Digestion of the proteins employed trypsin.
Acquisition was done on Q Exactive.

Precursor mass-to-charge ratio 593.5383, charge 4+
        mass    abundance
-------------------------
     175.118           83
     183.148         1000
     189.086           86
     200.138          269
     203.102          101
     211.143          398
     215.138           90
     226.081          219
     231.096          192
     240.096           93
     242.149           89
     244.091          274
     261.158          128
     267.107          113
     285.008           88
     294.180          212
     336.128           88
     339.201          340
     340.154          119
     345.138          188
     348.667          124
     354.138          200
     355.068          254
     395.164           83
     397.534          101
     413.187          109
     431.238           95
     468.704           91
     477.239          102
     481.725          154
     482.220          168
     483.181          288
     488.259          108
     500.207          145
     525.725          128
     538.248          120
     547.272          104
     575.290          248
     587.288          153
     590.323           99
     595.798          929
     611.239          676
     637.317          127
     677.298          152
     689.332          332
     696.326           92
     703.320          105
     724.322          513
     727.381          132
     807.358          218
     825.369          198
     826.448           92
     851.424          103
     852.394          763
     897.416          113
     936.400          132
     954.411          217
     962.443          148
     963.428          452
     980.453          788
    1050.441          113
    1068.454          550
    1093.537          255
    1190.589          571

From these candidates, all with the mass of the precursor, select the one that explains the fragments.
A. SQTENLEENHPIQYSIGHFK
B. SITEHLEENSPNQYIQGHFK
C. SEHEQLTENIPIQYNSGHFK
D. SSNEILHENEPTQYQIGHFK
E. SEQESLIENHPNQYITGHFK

SEHEQLTENIPIQYNSGHFK, option C. In terms of matched b and y ions, the counts are 3 for A, 3 for B, 20 for C, 3 for D and 4 for E.

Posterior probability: 0.99
Ions assigned:
y2: 294.180
y3: 431.238
y4: 488.259
y5: 575.290
y6: 689.332
y7: 852.394
y8: 980.453
y9: 1093.537
y9 2+: 547.272
y10: 1190.589
y10 2+: 595.798
y10 3+: 397.534
b3: 354.138
b4: 483.181
b5: 611.239
b6: 724.322
b7: 825.369
b7 2+: 413.187
b8: 954.411
b9: 1068.454
y8-H2O: 962.443
y8-NH3: 963.428
y8-H2O 2+: 481.725
y8-NH3 2+: 482.220
y10-NH3 2+: 587.288
b3-H2O: 336.128
b7-H2O: 807.358
b8-H2O: 936.400
b8-H2O 2+: 468.704
b9-H2O: 1050.441
b9-H2O 2+: 525.725
a2: 189.086
a6: 696.326
IP-CO internal: 183.148
TE-CO internal: 203.102
IP internal: 211.143
LT internal: 215.138
EN-H2O internal: 226.081
TE internal: 231.096
QL internal: 242.149
EN internal: 244.091
EH internal: 267.107
PIQ internal: 339.201
TEN internal: 345.138
HEQ internal: 395.164